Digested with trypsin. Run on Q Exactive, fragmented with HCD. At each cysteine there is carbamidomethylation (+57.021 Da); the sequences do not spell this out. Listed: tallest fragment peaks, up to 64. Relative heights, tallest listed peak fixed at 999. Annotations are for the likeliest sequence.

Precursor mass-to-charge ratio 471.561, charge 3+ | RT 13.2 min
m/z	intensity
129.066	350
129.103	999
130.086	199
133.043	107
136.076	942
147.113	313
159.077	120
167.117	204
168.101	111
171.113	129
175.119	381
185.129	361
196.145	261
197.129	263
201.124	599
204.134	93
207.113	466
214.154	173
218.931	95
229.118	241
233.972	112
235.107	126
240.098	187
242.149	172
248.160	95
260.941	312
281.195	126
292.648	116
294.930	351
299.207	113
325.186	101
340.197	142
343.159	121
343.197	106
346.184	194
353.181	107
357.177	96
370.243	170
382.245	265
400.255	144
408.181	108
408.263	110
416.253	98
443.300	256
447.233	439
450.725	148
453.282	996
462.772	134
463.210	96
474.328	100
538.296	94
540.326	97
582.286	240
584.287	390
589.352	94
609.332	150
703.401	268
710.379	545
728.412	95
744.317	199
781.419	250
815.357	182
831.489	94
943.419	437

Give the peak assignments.
133.043  C(cam) immonium
175.119  y(1)
201.124  a(2)
229.118  b(2)
242.149  internal IGA
292.648  y(5)(2+)
346.184  y(3)
357.177  b(3)
408.181  y(7)(2+)
447.233  y(4)
463.210  y(9)-H2O(2+)
584.287  y(5)
744.317  y(6)
815.357  y(7)
943.419  y(9)

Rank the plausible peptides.
VEQIGAACHTGNR (confidence 99%)